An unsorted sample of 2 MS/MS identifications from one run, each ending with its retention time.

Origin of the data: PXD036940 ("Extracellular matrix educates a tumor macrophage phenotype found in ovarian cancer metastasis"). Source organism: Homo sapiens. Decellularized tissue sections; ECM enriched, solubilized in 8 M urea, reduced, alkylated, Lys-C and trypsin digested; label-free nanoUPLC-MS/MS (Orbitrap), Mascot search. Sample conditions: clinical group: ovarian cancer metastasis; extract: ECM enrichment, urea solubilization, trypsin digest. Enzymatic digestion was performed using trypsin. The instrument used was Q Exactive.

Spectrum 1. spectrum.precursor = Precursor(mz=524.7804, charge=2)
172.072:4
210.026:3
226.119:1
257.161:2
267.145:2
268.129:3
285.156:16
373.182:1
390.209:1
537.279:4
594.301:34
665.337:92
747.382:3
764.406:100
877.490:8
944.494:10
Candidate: NGLVAGFQSR
Conf.: almost certain, 99%
Not ruled out: n/a
Fragment matches:
172.072:4 <b2>
210.026:3 <?>
226.119:1 <?>
257.161:2 <a3>
267.145:2 <b3-H2O>
268.129:3 <b3-NH3>
285.156:16 <b3>
373.182:1 <y3-NH3>
390.209:1 <y3>
537.279:4 <y4>
594.301:34 <y5>
665.337:92 <y6>
747.382:3 <y7-NH3>
764.406:100 <y7>
877.490:8 <y8>
944.494:10 <?>
Retention time: 55.2 min

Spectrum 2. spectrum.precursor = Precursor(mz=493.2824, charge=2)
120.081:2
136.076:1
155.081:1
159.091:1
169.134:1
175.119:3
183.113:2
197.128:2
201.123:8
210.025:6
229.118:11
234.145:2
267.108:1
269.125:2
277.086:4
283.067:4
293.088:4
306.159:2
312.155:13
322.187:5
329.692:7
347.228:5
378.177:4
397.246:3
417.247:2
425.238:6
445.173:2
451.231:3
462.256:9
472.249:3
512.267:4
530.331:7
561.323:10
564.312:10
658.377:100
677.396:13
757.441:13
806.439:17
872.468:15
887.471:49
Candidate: LDVPVDLSK
Conf.: almost certain, 99%
Not ruled out: n/a
Fragment matches:
120.081:2 <?>
136.076:1 <?>
155.081:1 <?>
159.091:1 <?>
169.134:1 <int. VP-CO>
175.119:3 <?>
183.113:2 <?>
197.128:2 <int. VP>
201.123:8 <a2>
210.025:6 <?>
229.118:11 <b2>
234.145:2 <y2>
267.108:1 <?>
269.125:2 <?>
277.086:4 <?>
283.067:4 <?>
293.088:4 <?>
306.159:2 <?>
312.155:13 <int. DVP>
322.187:5 <?>
329.692:7 <y6 2+>
347.228:5 <y3>
378.177:4 <?>
397.246:3 <a4>
417.247:2 <?>
425.238:6 <b4>
445.173:2 <?>
451.231:3 <?>
462.256:9 <y4>
472.249:3 <?>
512.267:4 <int. PVDLS>
530.331:7 <?>
561.323:10 <y5>
564.312:10 <?>
658.377:100 <y6>
677.396:13 <?>
757.441:13 <y7>
806.439:17 <?>
872.468:15 <y8>
887.471:49 <?>
Retention time: 68.7 min